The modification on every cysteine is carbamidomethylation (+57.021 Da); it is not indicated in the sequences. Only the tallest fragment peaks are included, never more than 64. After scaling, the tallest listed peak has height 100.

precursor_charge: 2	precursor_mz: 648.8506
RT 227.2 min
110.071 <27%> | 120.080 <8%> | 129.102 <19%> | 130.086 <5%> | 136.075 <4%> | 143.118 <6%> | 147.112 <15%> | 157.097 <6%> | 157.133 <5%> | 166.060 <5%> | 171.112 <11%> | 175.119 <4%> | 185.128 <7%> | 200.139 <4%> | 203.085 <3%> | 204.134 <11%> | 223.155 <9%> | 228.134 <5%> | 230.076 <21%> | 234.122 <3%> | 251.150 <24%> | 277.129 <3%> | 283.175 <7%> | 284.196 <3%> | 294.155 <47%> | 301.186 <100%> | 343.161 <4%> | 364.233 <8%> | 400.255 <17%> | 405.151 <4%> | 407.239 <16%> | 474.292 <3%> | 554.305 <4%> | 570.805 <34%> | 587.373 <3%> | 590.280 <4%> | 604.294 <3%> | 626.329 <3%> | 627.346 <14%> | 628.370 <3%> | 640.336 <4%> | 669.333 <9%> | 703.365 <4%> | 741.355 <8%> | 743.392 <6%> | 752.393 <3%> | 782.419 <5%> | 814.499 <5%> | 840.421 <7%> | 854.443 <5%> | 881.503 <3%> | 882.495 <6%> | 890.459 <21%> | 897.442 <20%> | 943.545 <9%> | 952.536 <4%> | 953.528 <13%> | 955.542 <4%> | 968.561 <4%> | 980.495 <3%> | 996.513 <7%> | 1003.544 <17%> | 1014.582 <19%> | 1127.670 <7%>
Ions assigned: y1 at 147.11, y2 at 204.13, y3 at 301.19, y4 at 400.26, y6 at 628.37, y7 at 743.39, y8 at 890.46, y9 at 1003.54, y10++ at 570.81, b1 at 157.10, b2 at 294.16, b3 at 407.24, b4 at 554.31, b5 at 669.33, b6 at 782.42, b7 at 897.44, b8 at 996.51, y1-NH3 at 130.09, y3-H2O at 283.18, a1 at 129.10, prec-NH3++ at 640.34, int HL-CO at 223.16, int HL at 251.15, immonium H at 110.07, immonium F at 120.08
Peptide: [+43.0058]-IHLFDIDVPGK (confidence 0.99)
PTMs: carbamylation on the N-terminus; Formula: C60H93N15O17; Monoisotopic mass: 1295.6874 Da; Bond coverage: 10 of 10; Protein's organism: Homo sapiens; Neutral mass: 1295.687 Da; Residues whose order the peaks leave open: none

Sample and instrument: Source organism: Homo sapiens. Sample details: material: cell line; strain: 59M. The sample was digested using trypsin. Precursor fragmentation: HCD.